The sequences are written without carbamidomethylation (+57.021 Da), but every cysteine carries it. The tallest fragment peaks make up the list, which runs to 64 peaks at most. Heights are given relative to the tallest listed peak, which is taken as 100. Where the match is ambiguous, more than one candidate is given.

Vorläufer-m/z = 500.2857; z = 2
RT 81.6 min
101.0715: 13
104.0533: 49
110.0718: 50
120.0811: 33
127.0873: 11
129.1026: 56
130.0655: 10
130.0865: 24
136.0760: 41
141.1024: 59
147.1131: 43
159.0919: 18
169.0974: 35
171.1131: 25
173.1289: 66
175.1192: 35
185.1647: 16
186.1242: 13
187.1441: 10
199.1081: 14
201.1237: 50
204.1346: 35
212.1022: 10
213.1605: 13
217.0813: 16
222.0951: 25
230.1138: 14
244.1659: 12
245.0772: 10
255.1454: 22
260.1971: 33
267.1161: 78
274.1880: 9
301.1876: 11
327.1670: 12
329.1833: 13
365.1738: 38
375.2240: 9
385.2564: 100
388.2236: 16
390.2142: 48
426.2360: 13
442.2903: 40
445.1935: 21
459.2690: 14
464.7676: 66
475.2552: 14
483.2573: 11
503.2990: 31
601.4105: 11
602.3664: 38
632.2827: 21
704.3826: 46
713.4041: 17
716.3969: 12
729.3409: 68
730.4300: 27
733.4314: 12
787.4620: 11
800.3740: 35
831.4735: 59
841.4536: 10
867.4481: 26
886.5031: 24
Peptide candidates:
* APTQVIWGK (0.99)
Modifications: none; Molecular formula: C47H74N12O12; Precursor mass error: +1.9 ppm; Cleavages seen: 8 of 8; Taxon: Gallus gallus
Fragment ions: 101.0715 (Q immonium), 129.1026 (y1-H2O+), 130.0865 (y1-NH3+), 141.1024 (a2+), 147.1131 (y1+), 159.0919 (W immonium), 169.0974 (b2+), 186.1242 (y2-H2O+), 204.1346 (y2+), 327.1670 (int. PTQ), 329.1833 (int. TQV), 390.2142 (y3+), 426.2360 (int. PTQV), 464.7676 (y8++), 503.2990 (y4+), 602.3664 (y5+), 713.4041 (y6-NH3+), 730.4300 (y6+), 831.4735 (y7+)

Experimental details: Sample details: organism: Gallus gallus; fraction: high-pH fraction 7. The protease used was trypsin. Data were collected with HCD fragmentation on Q Exactive.